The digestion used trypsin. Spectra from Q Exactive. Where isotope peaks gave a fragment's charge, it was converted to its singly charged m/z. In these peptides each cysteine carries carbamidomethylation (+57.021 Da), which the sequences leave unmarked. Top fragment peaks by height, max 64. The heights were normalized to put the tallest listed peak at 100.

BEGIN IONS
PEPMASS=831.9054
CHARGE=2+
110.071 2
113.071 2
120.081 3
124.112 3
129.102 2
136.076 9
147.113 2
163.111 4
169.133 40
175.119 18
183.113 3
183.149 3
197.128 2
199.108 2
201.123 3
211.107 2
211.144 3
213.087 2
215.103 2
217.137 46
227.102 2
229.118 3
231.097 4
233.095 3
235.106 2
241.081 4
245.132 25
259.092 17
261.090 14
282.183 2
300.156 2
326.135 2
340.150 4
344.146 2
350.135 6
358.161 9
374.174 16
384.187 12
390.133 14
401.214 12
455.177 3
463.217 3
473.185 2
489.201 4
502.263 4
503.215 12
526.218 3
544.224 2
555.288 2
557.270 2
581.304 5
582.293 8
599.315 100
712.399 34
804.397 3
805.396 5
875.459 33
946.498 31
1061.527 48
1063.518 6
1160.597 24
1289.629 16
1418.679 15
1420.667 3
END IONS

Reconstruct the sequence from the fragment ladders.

Neutral precursor mass: 1661.796 Da, from m/z 831.9054 at charge 2+.

Here is the y series, read from the C-terminus and starting from water plus a proton (19.018):
y1 175.119: +156.101 = R
y3 401.214: +226.095 = a gap consistent with E + P
y4 502.263: +101.049 = T
y5 599.315: +97.052 = P
y6 712.399: +113.084 = L/I
y7 875.459: +163.060 = Y
y8 946.498: +71.039 = A
y9 1061.527: +115.029 = D
y10 1160.597: +99.070 = V
y11 1289.629: +129.032 = E
y12 1418.679: +129.050 = E
Interval from the last y ion to the full peptide (MH+): 244.12 = a gap consistent with F + P, or L/I + M

b ions: N-terminus first, starting mass one proton (1.007):
b2 245.132: +244.125 = a gap consistent with F + P, or L/I + M
b3 374.174: +129.042 = E
b4 503.215: +129.041 = E

Reading, N- to C-terminus: [244.125 Da]EEVDAYLPT[226.095 Da]R (unresolved stretches are given as masses). I and L are not distinguished.

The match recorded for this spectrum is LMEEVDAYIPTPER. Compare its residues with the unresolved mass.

244.125: LM, 244.125 by calculation
226.095: PE, 226.095 by calculation
Its calculated mass is 1661.797 Da, and the precursor gives 1661.796.

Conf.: 0.99
Peaks accounted for:
mz,ion
136.076,immonium Y
175.119,y1
183.149,int. IP-28
199.108,int. PT
201.123,int. EV-28
211.107,int. EV-18
211.144,int. IP
215.103,int. VD
217.137,a2
227.102,int. PE
229.118,int. EV
231.097,int. EE-28
233.095,int. ME-28
235.106,int. AY
241.081,int. EE-18
245.132,b2
259.092,int. EE
261.090,int. ME
326.135,int. EVD-18
340.150,int. EEV-18
344.146,int. EVD
350.135,int. DAY
358.161,int. EEV
374.174,b3
384.187,y3-17
390.133,int. MEE
401.214,y3
463.217,int. DAYI
473.185,int. EEVD
489.201,int. MEEV
502.263,y4
503.215,b4
581.304,y5-18
582.293,y5-17
599.315,y5
712.399,y6
875.459,y7
946.498,y8
1061.527,y9
1160.597,y10
1289.629,y11
1418.679,y12